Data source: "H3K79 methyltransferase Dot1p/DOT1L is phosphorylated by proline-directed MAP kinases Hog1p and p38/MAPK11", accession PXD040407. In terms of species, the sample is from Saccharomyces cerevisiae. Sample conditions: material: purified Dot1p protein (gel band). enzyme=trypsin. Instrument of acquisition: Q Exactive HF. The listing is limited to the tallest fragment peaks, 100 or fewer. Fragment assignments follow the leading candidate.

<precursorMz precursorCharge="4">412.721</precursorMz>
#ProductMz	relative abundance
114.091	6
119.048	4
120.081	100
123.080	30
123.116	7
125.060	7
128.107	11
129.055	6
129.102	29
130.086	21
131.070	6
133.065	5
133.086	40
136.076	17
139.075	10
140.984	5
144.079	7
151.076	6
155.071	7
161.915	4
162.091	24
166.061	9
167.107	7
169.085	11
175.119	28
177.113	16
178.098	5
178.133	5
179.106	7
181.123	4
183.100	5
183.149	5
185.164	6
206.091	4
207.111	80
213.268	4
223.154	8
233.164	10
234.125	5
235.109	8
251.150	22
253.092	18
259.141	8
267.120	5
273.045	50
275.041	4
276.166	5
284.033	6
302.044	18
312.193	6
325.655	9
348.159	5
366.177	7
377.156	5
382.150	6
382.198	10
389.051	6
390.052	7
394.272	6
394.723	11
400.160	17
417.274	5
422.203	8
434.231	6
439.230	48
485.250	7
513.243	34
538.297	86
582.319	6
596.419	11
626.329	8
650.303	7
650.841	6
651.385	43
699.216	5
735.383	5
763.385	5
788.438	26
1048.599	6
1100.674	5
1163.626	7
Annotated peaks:
175.119: y1
276.166: y2
439.230: y3
538.297: y4
651.385: y5
788.438: y6
394.723: y6 2+
1048.599: y8
1163.626: y9
582.319: y9 2+
650.841: y10 2+
434.231: y10 3+
235.109: b2
485.250: b4
259.141: y2-NH3
422.203: y3-NH3
234.125: b4-H2O 2+
207.111: a2
223.154: internal-IH-CO
251.150: internal-IH
253.092: internal-HD
366.177: internal-IHD
400.160: internal-HDF
513.243: internal-FIHD
120.081: Imm-F
136.076: Imm-Y
Rank 1: SFIHDFLHIVYTR (firm)
Modified residues: none
Bonds covered: 10 of 12
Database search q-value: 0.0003
From protein: Histone-lysine N-methyltransferase, H3 lysine-79 specific (DOT1, Q04089)
Taxon: Saccharomyces cerevisiae
Measured neutral mass: 1646.855 Da
Residues the ladder does not order: S1-F2, F6-L7